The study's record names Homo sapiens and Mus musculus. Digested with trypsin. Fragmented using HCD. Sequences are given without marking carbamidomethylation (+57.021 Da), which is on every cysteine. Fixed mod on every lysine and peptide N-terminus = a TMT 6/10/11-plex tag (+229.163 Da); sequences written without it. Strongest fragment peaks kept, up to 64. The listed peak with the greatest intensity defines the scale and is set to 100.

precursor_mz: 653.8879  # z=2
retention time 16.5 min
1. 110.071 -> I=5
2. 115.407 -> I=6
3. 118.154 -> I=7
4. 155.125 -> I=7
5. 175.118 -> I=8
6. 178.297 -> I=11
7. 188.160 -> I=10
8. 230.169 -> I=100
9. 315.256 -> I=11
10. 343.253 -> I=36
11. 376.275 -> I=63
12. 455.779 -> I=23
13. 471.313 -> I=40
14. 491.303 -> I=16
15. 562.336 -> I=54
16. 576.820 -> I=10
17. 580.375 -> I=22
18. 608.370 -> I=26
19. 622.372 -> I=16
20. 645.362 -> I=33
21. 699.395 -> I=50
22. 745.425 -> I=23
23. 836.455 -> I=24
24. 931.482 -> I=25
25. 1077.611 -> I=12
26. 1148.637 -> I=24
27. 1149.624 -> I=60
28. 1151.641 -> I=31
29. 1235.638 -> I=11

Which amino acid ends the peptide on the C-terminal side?
Residue: lysine (K).

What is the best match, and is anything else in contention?
  LQHHADK	secure

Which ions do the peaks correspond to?
376.28 y(1)
491.30 y(2)
562.34 y(3)
699.40 y(4)
836.46 y(5)
343.25 b(1)
471.31 b(2)
608.37 b(3)
745.43 b(4)
931.48 b(6)
315.26 a(1)
580.38 a(3)
645.36 precursor-NH3++
110.07 immonium H
230.17 intact tag

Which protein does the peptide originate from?
Triple functional domain protein (TRIO, O75962, Homo sapiens), residues 828 to 834 (other genes whose proteins hold it: 2).

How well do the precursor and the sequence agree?
The deviation from the calculated m/z of 653.8852 is +4.1 ppm.